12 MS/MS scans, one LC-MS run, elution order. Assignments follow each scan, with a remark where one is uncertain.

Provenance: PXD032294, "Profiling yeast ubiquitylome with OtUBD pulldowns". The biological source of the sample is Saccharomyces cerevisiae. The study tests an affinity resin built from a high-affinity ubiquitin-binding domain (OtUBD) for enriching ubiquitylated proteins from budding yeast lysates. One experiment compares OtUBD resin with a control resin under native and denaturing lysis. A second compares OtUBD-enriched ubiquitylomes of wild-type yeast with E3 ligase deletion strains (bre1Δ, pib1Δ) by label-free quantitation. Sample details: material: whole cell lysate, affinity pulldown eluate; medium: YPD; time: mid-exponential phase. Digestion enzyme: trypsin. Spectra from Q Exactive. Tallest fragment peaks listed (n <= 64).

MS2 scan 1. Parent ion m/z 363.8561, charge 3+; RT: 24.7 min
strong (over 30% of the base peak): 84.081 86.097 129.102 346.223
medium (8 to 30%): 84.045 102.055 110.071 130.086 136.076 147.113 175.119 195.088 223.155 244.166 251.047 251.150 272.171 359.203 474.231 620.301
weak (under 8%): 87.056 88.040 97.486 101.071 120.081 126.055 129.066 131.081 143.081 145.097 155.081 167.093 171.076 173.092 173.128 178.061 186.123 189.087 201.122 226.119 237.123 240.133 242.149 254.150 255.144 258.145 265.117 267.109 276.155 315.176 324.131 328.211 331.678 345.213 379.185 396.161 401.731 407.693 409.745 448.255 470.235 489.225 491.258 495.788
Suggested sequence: GKIETSDSPR (prob. 0.98)
Peak identities: y1 (175.12), y2 (272.17), y3 (359.20), y4 (474.23), b2 (186.12), y2-17 (255.14), immonium E-18 (84.05), immonium K-17 (84.08), immonium L/I (86.10), immonium D (88.04), immonium E (102.06)

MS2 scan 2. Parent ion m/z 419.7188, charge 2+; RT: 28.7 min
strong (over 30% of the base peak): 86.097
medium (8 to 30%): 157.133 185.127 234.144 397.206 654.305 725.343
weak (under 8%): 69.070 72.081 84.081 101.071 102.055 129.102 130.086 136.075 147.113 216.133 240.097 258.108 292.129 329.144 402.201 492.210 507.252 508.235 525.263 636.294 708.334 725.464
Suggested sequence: IAEQYSK (prob. 0.99)
Peak identities: y1 (147.11), y2 (234.14), y3 (397.21), y4 (525.26), y5 (654.31), y6 (725.34), b2 (185.13), y1-18 (129.10), y1-17 (130.09), y2-18 (216.13), y4-18 (507.25), y4-17 (508.24), y5-18 (636.29), a2 (157.13), internal EQ-18 (240.10), internal EQ (258.11), internal QY (292.13), internal AEQ (329.14), internal AEQY (492.21), immonium K-17 (84.08), immonium L/I (86.10), immonium Q (101.07), immonium E (102.06), immonium Y (136.08)

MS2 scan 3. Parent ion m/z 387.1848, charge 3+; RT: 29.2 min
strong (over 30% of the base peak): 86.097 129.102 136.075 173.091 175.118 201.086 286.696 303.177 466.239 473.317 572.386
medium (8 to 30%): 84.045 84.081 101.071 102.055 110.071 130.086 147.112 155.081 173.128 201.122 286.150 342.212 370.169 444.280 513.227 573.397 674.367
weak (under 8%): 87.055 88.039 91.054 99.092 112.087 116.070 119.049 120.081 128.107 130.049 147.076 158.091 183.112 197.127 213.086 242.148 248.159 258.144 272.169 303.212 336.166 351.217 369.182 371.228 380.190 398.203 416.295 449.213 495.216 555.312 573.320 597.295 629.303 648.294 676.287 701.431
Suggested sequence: EGKTDYYQR (prob. 0.99)
Peak identities: y1 (175.12), y2 (303.18), y3 (466.24), y4 (629.30), y1-17 (158.09), y2-17 (286.15), y3-17 (449.21), b4-18 (398.20), b5-18 (513.23), b6-18 (676.29), a1 (102.06), immonium E-18 (84.05), immonium K-17 (84.08), immonium D (88.04), immonium Q (101.07), immonium R-17 (112.09), immonium Y (136.08)
Probably co-isolated: AEVGLKR (2+, m/z 386.74): b2 (201.09), y2 (303.21), y3 (416.30), y4 (473.32), y5 (572.39), y6 (701.43)

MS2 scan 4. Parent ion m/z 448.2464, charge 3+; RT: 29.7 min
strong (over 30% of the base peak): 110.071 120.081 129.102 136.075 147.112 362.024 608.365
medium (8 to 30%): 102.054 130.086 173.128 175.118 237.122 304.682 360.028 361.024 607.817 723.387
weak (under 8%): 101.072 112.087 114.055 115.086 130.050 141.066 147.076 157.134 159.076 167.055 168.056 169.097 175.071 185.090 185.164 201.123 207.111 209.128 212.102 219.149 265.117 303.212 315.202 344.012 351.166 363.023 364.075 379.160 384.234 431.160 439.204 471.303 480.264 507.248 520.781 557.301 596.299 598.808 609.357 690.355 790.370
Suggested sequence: KSSGFIDHRPAK (prob. 0.99)
Peak identities: y1 (147.11), y3 (315.20), y4 (471.30), y5 (608.37), y5(2+) (304.68), y6 (723.39), y9(2+) (520.78), y11(2+) (607.82), b5 (507.25), b11(2+) (598.81), y1-18 (129.10), y1-17 (130.09), y2-17 (201.12), internal SSGF (379.16), immonium H (110.07), immonium R-17 (112.09), immonium F (120.08)

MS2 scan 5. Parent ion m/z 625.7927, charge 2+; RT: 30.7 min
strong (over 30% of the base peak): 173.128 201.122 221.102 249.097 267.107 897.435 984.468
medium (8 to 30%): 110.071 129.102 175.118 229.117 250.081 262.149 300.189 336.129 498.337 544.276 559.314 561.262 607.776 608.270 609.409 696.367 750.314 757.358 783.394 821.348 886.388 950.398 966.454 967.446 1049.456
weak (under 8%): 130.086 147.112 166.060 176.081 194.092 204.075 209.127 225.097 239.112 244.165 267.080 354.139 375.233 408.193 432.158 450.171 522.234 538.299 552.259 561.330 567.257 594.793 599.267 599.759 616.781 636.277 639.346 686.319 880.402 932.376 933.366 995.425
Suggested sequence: EHSNSGTYISR (prob. 0.99)
Peak identities: y1 (175.12), y2 (262.15), y3 (375.23), y4 (538.30), y5 (639.35), y6 (696.37), y7 (783.39), y8 (897.44), y9 (984.47), y10(2+) (561.26), b2 (267.11), b3 (354.14), y8-17 (880.40), y9-18 (966.45), y9-17 (967.45), y10-18(2+) (552.26), b2-18 (249.10), b3-18 (336.13), b4-18 (450.17), a2 (239.11), parent-18(2+) (616.78), internal IS-28 (173.13), internal IS (201.12), internal HS (225.10), immonium H (110.07)

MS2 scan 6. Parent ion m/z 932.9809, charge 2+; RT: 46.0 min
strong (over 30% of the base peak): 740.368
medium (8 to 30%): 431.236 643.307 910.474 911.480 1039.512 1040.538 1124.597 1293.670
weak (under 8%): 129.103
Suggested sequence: RQTKYFSTIAYTETR (prob. 0.60)
Peak identities: y6 (740.37), b7 (911.48)

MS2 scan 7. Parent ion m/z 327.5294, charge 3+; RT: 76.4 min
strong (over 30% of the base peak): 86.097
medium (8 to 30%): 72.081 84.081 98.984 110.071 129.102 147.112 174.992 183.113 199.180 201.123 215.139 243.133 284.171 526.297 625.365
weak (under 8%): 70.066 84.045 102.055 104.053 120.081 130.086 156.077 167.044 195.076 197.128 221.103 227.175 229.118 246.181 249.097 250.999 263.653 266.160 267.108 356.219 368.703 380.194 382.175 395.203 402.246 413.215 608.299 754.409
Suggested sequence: LLEVLEHK (prob. 0.99)
Peak identities: y1 (147.11), y2 (284.17), y3 (413.22), y4 (526.30), y4(2+) (263.65), y5 (625.37), y6 (754.41), b2 (227.18), b3 (356.22), y1-18 (129.10), y1-17 (130.09), y2-18 (266.16), y3-18 (395.20), y6-18(2+) (368.70), a2 (199.18), internal EV-28 (201.12), internal LE-28 (215.14), internal EV (229.12), internal LE (243.13), internal EH-18 (249.10), internal EH (267.11), internal LEH (380.19), immonium V (72.08), immonium E-18 (84.05), immonium K-17 (84.08), immonium L/I (86.10), immonium E (102.06), immonium H (110.07)

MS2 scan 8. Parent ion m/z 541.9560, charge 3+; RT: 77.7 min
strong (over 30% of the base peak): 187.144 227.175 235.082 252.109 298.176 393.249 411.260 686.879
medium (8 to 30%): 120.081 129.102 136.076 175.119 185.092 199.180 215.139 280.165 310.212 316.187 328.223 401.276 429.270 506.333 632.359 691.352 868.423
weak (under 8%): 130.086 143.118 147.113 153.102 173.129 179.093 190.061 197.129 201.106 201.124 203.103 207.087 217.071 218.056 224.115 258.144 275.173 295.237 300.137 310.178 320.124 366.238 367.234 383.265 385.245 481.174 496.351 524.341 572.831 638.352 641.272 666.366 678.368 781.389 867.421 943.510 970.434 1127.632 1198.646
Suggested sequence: NHPMAIIRPSFANR (prob. 0.90)
Peak identities: y1 (175.12), y6 (691.35), y10(2+) (572.83), y11(2+) (638.35), y12(2+) (686.88), b2 (252.11), y8-17 (943.51), y10-17 (1127.63), y12-17(2+) (678.37), b2-17 (235.08), a2 (224.12), internal PMA (300.14), immonium F (120.08)

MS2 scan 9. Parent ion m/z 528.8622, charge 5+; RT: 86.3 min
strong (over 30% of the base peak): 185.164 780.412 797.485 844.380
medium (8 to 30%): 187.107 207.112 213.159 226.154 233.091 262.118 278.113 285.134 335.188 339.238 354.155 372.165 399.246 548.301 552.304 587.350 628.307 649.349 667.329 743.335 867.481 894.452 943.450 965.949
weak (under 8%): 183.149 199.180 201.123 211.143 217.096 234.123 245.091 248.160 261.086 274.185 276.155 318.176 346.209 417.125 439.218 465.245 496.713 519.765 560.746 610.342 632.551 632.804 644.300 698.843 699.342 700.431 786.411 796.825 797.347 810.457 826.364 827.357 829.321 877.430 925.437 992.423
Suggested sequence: ISFHPKPLKGDWNGAGC[Methylthio]HTNVSTK (prob. 0.90)
Peak identities: y2 (248.16), y3 (335.19), y5 (548.30), y6 (649.35), y7 (786.41), y9 (992.42), y9(2+) (496.71), y11(2+) (560.75), y15(2+) (796.83), y18(2+) (965.95), y18(3+) (644.30), b2 (201.12), b4-18(2+) (234.12), b14-18(2+) (780.41)

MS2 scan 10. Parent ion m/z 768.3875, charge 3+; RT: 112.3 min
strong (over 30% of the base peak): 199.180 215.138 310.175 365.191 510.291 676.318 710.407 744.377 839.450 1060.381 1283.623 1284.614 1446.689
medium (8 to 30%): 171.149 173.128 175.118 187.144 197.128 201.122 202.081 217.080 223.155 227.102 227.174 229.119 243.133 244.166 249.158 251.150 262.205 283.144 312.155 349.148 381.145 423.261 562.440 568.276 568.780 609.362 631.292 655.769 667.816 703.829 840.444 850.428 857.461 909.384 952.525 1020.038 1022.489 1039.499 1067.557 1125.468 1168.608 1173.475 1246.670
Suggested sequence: ILNEHHLYDTDLETVSLYK (prob. 0.99)
Peak identities: y2 (310.18), y3 (423.26), y4 (510.29), y5 (609.36), y6 (710.41), y7 (839.45), y8 (952.53), y9 (1067.56), y10 (1168.61), y11 (1283.62), y12 (1446.69), b2 (227.17), b6 (744.38), b7 (857.46), b9(2+) (568.28), b11(2+) (676.32), b7-17 (840.44), a2 (199.18), internal TV-28 (173.13), internal TV (201.12), internal LE-28 (215.14), internal DT (217.08), internal HL-28 (223.16), internal DL (229.12), internal LE (243.13), internal HL (251.15), b9(2+) 13C (568.78)

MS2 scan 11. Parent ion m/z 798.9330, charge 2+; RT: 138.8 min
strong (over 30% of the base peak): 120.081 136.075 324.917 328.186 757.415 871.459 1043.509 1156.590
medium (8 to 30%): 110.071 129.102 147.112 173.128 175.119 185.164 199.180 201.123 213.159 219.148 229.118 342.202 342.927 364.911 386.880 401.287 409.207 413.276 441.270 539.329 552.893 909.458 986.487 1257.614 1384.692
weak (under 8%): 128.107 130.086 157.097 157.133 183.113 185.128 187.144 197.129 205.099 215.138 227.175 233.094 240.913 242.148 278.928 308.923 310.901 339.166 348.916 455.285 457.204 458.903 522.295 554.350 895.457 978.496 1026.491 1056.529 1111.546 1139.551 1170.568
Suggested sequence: LVDLIGDNPGSDLLR (prob. 0.99)
Peak identities: y1 (175.12), y3 (401.29), y7 (757.42), y8 (871.46), y9 (986.49), y10 (1043.51), y11 (1156.59), y13 (1384.69), b2 (213.16), b3 (328.19), b4 (441.27), b5 (554.35), y10-17 (1026.49), a2 (185.16), a4 (413.28), internal LI-28 (199.18), internal DL-28 (201.12), internal LI (227.18), internal DL (229.12), internal DLI (342.20)

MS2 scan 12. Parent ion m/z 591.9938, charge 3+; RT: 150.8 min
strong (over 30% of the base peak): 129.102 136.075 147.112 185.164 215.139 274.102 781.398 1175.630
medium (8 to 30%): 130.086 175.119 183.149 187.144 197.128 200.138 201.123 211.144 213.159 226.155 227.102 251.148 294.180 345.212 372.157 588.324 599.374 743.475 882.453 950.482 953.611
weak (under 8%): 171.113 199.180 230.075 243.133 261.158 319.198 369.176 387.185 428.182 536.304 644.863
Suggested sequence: VLSGEIPKDALDELFK (prob. 0.90)
Peak identities: y1 (147.11), y2 (294.18), y4 (536.30), y8 (950.48), y10 (1175.63), y10(2+) (588.32), y11(2+) (644.86), y14(2+) (781.40), b2 (213.16), y1-18 (129.10), y1-17 (130.09), a2 (185.16), internal IP-28 (183.15), internal LS (201.12), internal IP (211.14), internal EI-28 (215.14), internal PK (226.16), internal EI (243.13), internal LF (261.16), internal SGE (274.10), internal LSGE (387.19)